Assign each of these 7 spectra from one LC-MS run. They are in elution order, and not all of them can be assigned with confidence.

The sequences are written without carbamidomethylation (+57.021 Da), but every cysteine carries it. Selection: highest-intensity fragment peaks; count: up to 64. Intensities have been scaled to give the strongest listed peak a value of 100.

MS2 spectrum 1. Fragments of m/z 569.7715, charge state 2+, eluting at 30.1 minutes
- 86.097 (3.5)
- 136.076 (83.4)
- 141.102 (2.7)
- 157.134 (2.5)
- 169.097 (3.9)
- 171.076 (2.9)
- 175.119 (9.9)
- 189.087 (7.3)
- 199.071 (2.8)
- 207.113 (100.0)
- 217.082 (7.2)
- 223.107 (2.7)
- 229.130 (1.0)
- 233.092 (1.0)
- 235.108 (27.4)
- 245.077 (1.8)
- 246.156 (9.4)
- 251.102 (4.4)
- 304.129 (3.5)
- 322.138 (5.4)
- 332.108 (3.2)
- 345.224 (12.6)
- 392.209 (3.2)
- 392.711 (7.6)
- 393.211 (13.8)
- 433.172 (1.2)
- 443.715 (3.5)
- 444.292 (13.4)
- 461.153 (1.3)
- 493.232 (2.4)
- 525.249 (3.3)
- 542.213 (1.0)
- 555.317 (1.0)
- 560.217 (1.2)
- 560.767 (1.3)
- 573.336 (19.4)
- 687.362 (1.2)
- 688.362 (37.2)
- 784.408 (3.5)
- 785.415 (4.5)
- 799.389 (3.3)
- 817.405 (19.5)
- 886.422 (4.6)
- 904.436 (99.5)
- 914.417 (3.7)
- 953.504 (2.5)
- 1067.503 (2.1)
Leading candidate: none found

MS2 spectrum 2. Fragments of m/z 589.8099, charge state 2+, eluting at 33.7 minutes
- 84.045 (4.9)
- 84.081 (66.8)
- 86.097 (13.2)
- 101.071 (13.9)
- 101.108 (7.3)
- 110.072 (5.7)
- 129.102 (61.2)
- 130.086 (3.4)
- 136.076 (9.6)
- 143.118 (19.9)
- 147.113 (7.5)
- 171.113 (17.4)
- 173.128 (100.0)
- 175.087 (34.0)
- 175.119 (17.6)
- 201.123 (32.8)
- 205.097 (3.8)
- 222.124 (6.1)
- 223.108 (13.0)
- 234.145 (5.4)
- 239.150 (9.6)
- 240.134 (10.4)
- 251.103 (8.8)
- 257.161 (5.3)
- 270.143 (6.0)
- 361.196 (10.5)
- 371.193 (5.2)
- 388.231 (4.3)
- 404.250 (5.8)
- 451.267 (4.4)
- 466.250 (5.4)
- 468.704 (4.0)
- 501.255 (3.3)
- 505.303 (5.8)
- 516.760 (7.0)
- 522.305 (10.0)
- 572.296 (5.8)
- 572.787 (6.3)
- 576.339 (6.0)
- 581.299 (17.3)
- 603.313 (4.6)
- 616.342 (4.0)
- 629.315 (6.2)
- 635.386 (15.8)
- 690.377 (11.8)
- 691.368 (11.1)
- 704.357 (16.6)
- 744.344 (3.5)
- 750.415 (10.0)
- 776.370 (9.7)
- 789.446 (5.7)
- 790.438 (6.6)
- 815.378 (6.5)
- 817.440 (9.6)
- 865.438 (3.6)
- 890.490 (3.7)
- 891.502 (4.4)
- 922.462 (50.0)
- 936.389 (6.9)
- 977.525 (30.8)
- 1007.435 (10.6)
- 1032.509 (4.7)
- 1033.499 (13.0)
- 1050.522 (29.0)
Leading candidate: no reliable match

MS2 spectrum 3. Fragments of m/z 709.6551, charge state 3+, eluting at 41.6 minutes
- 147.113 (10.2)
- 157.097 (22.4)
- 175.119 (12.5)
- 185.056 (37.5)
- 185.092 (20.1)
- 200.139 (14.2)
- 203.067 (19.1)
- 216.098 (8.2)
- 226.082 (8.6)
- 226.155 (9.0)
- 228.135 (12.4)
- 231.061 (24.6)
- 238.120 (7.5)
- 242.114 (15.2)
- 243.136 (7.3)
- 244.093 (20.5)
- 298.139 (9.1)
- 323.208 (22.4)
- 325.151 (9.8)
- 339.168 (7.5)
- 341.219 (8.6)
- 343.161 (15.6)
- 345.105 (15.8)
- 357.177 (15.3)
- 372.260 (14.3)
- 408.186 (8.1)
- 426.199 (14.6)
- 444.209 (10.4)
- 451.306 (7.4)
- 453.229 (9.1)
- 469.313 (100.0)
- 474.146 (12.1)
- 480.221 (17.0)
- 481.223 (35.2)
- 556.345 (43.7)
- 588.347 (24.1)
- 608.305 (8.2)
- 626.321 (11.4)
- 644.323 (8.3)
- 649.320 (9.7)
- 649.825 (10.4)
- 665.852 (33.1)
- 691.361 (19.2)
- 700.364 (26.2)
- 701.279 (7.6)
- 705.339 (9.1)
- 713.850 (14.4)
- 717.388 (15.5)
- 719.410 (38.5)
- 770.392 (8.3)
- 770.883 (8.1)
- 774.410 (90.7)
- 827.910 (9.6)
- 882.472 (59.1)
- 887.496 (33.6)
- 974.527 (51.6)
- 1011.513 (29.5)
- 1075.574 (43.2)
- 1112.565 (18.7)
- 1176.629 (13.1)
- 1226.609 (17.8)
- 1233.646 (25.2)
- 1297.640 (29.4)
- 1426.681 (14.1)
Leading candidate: no reliable match

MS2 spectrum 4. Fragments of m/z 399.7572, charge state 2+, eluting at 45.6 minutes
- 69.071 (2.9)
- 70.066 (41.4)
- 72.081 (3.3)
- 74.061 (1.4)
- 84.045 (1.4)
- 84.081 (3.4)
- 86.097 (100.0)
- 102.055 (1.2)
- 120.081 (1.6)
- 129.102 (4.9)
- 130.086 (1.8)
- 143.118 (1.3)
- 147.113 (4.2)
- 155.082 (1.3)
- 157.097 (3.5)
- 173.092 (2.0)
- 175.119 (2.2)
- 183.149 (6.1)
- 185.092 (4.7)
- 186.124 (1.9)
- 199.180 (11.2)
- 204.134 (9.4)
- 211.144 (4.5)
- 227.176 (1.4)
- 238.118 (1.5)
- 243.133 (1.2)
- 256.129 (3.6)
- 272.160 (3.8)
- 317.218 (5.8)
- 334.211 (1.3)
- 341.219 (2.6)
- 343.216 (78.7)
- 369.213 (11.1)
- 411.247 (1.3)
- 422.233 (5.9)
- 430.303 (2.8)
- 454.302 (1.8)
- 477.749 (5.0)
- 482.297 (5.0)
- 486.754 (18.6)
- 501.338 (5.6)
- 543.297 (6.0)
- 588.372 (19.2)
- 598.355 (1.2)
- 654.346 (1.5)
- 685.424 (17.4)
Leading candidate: IPSALIGK (very strong, 99%)
Identified fragments: 147.11 (y1 +K), 204.13 (y2 +G), 317.22 (y3 +I), 430.30 (y4 +L), 501.34 (y5 +A), 588.37 (y6 +S), 685.42 (y7 +P), 343.22 (y7++), 211.14 (b2 +IP), 369.21 (b4 +SA), 482.30 (b5 +L), 129.10 (y1-H2O), 130.09 (y1-NH3), 186.12 (y2-H2O), 334.21 (y7-H2O++), 183.15 (a2), 341.22 (a4), 454.30 (a5), 157.10 (internal-PS-CO), 185.09 (internal-PS), 199.18 (internal-LI-CO), 227.18 (internal-LI), 238.12 (internal-PSA-H2O), 256.13 (internal-PSA), 272.16 (internal-SAL), 70.07 (imm P), 84.08 (imm K-NH3), 86.10 (imm L/I)

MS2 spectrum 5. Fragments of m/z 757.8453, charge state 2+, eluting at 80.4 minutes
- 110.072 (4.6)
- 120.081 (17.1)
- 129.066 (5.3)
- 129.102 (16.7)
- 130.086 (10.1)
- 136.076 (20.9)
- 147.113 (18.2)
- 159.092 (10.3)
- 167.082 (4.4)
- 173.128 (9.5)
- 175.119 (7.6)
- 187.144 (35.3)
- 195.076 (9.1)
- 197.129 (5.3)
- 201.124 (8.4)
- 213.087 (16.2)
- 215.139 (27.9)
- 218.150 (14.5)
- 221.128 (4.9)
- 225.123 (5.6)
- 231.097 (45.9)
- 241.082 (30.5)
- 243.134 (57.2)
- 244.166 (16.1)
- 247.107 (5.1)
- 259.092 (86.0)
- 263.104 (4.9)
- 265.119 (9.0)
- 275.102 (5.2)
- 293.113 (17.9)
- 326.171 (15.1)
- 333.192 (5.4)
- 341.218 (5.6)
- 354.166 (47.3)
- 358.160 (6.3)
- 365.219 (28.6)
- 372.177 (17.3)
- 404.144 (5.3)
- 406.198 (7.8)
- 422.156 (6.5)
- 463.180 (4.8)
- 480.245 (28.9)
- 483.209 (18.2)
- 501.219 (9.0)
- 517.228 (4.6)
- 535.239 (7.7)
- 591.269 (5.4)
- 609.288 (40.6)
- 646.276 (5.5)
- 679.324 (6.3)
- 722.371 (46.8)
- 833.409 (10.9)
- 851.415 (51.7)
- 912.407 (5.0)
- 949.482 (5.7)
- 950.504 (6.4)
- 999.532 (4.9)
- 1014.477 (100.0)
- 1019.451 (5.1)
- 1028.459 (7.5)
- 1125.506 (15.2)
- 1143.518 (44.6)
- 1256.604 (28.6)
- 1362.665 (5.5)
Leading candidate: unassigned

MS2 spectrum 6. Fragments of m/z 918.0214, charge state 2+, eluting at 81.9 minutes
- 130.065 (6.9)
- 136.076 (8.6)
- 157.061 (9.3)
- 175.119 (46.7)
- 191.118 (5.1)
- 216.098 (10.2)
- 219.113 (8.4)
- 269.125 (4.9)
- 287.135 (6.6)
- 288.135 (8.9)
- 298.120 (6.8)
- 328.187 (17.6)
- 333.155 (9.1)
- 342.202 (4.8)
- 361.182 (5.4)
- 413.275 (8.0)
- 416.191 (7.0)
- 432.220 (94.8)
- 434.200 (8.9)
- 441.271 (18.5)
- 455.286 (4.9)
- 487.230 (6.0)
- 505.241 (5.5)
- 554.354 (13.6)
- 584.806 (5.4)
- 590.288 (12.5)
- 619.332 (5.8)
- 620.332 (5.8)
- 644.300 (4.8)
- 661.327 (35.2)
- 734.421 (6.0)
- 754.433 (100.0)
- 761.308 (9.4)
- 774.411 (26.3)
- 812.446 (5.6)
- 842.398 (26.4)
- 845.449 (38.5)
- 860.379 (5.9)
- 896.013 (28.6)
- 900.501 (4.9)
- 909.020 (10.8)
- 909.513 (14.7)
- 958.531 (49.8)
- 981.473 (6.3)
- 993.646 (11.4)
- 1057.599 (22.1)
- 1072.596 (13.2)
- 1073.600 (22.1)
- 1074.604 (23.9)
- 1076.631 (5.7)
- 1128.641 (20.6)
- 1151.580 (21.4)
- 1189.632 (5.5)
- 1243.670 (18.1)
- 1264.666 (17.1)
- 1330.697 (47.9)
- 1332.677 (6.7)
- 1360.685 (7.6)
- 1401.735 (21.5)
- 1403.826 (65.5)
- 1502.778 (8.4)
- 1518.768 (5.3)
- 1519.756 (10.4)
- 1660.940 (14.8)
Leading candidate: no peptide assigned

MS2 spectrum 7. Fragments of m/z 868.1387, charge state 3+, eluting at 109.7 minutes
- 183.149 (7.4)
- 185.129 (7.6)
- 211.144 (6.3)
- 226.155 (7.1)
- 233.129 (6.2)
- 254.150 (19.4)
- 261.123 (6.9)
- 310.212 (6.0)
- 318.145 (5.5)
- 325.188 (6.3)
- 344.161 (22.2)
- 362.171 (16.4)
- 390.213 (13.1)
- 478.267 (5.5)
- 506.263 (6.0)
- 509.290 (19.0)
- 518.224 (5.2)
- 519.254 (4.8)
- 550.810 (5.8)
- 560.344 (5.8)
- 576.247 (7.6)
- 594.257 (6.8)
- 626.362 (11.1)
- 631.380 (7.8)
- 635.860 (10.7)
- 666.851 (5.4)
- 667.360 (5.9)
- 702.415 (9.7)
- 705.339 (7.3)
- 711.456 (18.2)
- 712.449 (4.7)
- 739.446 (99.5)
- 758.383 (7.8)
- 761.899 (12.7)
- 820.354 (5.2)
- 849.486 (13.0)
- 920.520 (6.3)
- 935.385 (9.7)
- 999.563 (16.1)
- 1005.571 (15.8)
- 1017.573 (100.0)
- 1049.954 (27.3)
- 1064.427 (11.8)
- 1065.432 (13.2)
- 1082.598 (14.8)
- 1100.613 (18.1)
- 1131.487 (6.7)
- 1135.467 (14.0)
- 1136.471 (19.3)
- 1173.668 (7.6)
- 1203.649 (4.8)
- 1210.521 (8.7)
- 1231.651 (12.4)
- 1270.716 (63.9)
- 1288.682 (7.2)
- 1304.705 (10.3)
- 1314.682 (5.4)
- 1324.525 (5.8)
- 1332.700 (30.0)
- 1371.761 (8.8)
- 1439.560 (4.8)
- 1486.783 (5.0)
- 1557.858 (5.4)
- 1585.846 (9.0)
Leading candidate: RLDALGIPCTMTPGVPAFAAASAALK isolated at M+3 (strong, 90%)
Identified fragments: 560.34 (y6), 631.38 (y7 +A), 702.42 (y8 +A), 849.49 (y9 +F), 920.52 (y10 +A), 1017.57 (y11 +P), 509.29 (y11++), 1173.67 (y13 +GV), 1270.72 (y14 +P), 635.86 (y14++), 1371.76 (y15 +T), 626.36 (b6), 739.45 (b7 +I), 999.56 (y11-H2O), 1585.85 (y17-H2O), 711.46 (a7), 183.15 (internal-IP-CO), 185.13 (internal-AL), 211.14 (internal-IP), 254.15 (internal-PGV), 325.19 (internal-GVPA)

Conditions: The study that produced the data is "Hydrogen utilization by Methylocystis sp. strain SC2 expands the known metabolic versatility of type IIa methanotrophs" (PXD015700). The sample comes from Methylocystis hydrogenophila. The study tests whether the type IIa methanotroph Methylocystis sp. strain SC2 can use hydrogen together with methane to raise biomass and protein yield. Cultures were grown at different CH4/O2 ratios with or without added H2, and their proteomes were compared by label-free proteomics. Sample conditions: strain: SC2; material: cells. Proteins were digested with trypsin. MS/MS acquired on Q Exactive.